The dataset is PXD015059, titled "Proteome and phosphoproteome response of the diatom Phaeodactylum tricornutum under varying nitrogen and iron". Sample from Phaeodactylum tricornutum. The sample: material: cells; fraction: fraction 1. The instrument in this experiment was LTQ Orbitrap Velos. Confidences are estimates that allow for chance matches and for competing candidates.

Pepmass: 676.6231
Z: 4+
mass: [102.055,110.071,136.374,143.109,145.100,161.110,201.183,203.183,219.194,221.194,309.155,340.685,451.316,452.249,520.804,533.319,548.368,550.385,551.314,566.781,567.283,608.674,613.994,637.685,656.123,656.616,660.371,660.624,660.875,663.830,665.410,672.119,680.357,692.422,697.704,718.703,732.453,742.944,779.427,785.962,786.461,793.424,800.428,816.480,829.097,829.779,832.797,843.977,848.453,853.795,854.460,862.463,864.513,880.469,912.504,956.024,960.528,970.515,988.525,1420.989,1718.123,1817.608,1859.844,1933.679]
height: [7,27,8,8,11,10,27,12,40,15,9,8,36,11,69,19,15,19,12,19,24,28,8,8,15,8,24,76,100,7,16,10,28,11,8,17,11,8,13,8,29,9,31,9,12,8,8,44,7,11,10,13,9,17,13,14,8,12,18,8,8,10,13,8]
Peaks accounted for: 660.875 is precursor-CH4SO++++ 13C, 660.624 is precursor-CH4SO++++, 843.977 is y10++, 451.316 is y1, 786.461 is y9++, 608.674 is y11+++, 680.357 is b3, 110.071 is imm H, 567.283 is b7++ 13C, 566.781 is b7++, 550.385 is y2, 718.703 is b14+++, 880.469 is b5, 665.410 is y3, 862.463 is b5-H2O, 912.504 is y11++, 551.314 is b2, 692.422 is y7++, 452.249 is b1, 672.119 is precursor-H2O++++, 864.513 is y5, 816.480 is b5-CH4SO, 742.944 is y8++, 613.994 is b11+++, 102.055 is imm E
Best hit: (itraq8)-M(ox)VELSHDSTSK(itraq8)AQDVK(itraq8) (99%)
PTMs: an iTRAQ 8-plex tag on the N-terminus, oxidation on M1, an iTRAQ 8-plex tag on K11 and an iTRAQ 8-plex tag on K16
Molecular formula: C94[13C]21H195N30[15N]3O38S
Precursor error: -1.6 ppm
Matched intensity: 52%
Neutral mass: 2702.463 Da
Residues whose order the peaks leave open: L4-S5, S10-K11, A12-Q13